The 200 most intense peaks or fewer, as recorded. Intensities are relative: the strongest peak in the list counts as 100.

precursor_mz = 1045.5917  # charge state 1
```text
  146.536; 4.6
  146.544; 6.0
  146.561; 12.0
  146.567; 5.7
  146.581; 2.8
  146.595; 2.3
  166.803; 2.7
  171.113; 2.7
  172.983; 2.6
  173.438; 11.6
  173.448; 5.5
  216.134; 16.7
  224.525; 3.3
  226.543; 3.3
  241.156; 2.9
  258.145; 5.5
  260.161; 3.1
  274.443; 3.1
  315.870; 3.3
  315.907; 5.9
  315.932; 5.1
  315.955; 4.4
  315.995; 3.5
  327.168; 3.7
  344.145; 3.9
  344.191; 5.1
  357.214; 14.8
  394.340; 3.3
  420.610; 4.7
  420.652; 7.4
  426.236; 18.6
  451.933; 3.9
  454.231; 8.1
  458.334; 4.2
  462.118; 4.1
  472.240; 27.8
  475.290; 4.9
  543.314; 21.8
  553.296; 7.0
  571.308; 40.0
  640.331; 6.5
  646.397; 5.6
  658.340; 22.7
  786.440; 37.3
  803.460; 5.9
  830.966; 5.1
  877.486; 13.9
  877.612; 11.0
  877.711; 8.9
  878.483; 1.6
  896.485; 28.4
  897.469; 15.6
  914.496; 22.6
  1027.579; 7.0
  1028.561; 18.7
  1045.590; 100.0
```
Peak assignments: [(260.161, "y2 +QL"), (475.290, "y4 +SK"), (258.145, "b2 +KE"), (357.214, "b3 +V"), (472.240, "b4 +D"), (571.308, "b5 +V"), (658.340, "b6 +S"), (786.440, "b7 +K"), (914.496, "b8 +Q"), (454.231, "b4-H2O"), (553.296, "b5-H2O"), (640.331, "b6-H2O"), (896.485, "b8-H2O"), (897.469, "b8-NH3"), (543.314, "a5"), (1027.579, "p-H2O"), (1028.561, "p-NH3"), (1045.590, "p"), (216.134, "internal SK"), (344.145, "internal EVD"), (344.191, "internal SKQ")]
Possible sequences: {"KEVDVSKQL": "very high"}
Elemental formula: C45H80N12O16
Precursor mass error: +2.8 ppm
Share of listed intensity explained: 68%
Bonds covered: 7 of 8
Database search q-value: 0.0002
Protein match: Small kinetochore-associated protein (KNSTRN, Q9Y448)
Observed mass: 1044.584 Da
Order taken from the database: K1-E2

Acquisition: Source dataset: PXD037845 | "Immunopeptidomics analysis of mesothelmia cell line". This one is from Homo sapiens. Enzyme: none (no digestion step). The mass spectrometer was Orbitrap Fusion.